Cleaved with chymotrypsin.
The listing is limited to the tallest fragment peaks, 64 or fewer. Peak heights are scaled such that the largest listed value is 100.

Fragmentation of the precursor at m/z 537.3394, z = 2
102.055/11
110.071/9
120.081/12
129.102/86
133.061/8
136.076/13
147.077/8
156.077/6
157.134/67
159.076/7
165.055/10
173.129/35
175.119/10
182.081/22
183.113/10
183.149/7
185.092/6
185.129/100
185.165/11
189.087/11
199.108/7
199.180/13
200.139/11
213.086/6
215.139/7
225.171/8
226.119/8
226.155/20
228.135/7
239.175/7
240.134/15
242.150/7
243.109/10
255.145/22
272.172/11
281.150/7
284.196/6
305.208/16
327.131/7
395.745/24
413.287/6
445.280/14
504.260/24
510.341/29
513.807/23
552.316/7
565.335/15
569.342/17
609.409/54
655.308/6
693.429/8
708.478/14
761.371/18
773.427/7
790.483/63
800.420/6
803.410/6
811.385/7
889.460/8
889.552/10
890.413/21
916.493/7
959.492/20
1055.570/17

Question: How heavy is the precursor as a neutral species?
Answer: Evaluating 2 × (m/z − 1.00728) gives 1072.664 Da.

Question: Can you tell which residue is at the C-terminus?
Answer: Tyrosine (Y)

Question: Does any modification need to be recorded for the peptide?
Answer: Nope.

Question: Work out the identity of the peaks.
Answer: imm. Y 136.076 | a2 157.134 | y1 182.081 | b2 185.129 | y2 281.150 | b3 284.196 | y7++ 395.745 | int. KKGV 413.287 | y8++ 445.280 | int. PKKGV 510.341 | y5 565.335 | int. PKKGVV 609.409 | y6 693.429 | y7 790.483 | y8 889.552

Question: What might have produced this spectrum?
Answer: ALVPKKGVVY (confidence 99%)

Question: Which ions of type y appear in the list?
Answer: y1, y2, y5, y6, y7 and y8.

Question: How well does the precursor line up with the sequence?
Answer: Calc. m/z 537.3395, error -0.2 ppm.

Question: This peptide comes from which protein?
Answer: Probable glycylpeptide N-tetradecanoyltransferase (nmt-1, P46548), residues 328 to 337.